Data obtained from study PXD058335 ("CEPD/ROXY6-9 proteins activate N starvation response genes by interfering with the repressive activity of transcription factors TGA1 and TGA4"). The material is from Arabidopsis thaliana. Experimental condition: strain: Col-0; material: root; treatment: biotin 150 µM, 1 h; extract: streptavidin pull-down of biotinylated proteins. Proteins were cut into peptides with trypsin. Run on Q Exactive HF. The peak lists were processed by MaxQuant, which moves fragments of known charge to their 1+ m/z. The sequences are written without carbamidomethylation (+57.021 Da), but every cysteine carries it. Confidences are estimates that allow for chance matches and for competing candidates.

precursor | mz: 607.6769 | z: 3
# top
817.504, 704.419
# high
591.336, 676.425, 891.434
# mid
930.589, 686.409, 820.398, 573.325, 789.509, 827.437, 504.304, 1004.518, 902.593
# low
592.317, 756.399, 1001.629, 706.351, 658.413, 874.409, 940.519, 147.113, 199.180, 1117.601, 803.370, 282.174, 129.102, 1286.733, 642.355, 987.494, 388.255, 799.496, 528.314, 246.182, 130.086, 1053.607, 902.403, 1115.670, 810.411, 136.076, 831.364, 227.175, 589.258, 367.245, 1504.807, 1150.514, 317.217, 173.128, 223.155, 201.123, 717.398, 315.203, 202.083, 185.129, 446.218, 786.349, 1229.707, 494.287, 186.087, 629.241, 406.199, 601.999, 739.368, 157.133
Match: RPIHSILIANNGM[Oxidation]AAVK
Estimated probability: 99%
Elemental formula: C79H137N25O22S
Theoretical neutral mass: 1820.0091 Da
Bond coverage: 14 of 16
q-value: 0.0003
Neutral mass: 1820.009 Da
Annotation: y1 147.113, y2 246.182, y3 317.217, y4 388.255, y6 592.317, y7 706.351, y8 820.398, y9 891.434, y9++ 446.218, y10 1004.518, y11 1117.601, b3 367.245, b4 504.304, b5 591.336, b6 704.419, b7 817.504, b8 930.589, b9 1001.629, b10 1115.670, b11 1229.707, b12 1286.733, b14 1504.807, y1-H2O 129.102, y1-NH3 130.086, y6-CH4SO 528.314, y7-CH4SO 642.355, y8-CH4SO 756.399, y8-NH3 803.370, y9-CH4SO 827.437, y9-NH3 874.409, y10-CH4SO 940.519, y10-NH3 987.494, y11-CH4SO 1053.607, b5-H2O 573.325, b6-H2O 686.409, b7-H2O 799.496, a6 676.425, a7 789.509, a8 902.593, parent-NH3+++ 601.999, int IA-CO 157.133, int SI-CO 173.128, int IA 185.129, int AN 186.087, int IL-CO 199.180, int SI 201.123, int IL 227.175